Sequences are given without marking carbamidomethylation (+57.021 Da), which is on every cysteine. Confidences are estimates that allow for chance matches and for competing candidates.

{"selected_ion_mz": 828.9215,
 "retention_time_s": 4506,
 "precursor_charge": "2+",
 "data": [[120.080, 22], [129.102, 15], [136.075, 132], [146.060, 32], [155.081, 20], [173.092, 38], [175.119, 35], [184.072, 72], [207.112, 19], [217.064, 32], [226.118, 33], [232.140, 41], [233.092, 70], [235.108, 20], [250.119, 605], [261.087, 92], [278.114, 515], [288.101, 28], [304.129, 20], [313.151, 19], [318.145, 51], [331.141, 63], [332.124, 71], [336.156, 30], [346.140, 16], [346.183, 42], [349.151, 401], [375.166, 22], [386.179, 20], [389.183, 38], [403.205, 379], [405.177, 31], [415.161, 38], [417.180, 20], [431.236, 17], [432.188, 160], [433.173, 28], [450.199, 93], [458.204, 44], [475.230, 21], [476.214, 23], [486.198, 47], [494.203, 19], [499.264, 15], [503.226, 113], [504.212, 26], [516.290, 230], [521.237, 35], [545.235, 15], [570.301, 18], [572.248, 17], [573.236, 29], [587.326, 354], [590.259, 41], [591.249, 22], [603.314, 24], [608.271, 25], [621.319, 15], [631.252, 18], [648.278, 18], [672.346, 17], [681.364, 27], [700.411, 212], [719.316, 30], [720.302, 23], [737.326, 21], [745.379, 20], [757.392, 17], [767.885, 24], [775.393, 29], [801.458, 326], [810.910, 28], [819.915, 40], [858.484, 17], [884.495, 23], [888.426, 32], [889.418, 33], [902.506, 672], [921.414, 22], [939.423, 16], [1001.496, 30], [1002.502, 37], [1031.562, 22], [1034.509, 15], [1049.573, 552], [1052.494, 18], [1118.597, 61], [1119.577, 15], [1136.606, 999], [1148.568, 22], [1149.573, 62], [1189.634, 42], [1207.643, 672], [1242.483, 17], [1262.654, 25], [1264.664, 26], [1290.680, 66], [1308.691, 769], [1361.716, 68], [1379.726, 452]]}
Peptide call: NYATASFTTLAIGNGR [high]
Modified residues: none
Chemical formula: C72H113N21O24
Theoretical neutral mass: 1655.8267 Da
Precursor error: +1.0 ppm
Matched intensity: 87%
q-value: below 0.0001
From protein: PsbP C-terminal domain-containing protein (KIW84_066365, A0A9D4WJD8)
Residues: 187-202
Taxon: Pisum sativum
Precursor neutral mass: 1655.828 Da
Stretches of unproven order: N1-Y2
Fragment ions: immonium F (120.080) | immonium Y (136.075) | internal-AT-H2O (155.081) | internal-AT (173.092) | y1 (175.119) | internal-YA-CO (207.112) | y2 (232.140) | internal-YA (235.108) | a2 (250.119) | b2-NH3 (261.087) | b2 (278.114) | internal-YAT-H2O (318.145) | b3-H2O (331.141) | b3-NH3 (332.124) | internal-YAT (336.156) | y3 (346.183) | b3 (349.151) | y4-NH3 (386.179) | y4 (403.205) | b4-H2O (432.188) | b4-NH3 (433.173) | b4 (450.199) | y5-NH3 (499.264) | b5-H2O (503.226) | b5-NH3 (504.212) | y5 (516.290) | b5 (521.237) | y6-NH3 (570.301) | y6 (587.326) | b6-H2O (590.259) | b6 (608.271) | y14-H2O 2+ (681.364) | y7 (700.411) | b7-H2O (737.326) | y8 (801.458) | precursor-H2O 2+ (819.915) | y9-H2O (884.495) | y9 (902.506) | b9-H2O (939.423) | y10-H2O (1031.562) | y10 (1049.573) | y11-H2O (1118.597) | y11-NH3 (1119.577) | y11 (1136.606) | y12-H2O (1189.634) | y12 (1207.643) | y13-H2O (1290.680) | y13 (1308.691) | y14-H2O (1361.716) | y14 (1379.726)

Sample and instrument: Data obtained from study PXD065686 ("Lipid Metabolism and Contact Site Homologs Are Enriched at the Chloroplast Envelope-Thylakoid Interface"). The sample derives from Lathyrus oleraceus. Sample details: material: chloroplast membrane fraction; extract: sucrose gradient membrane fraction, in-gel tryptic digest. Digestion of the proteins employed trypsin. Source instrument: Orbitrap Eclipse.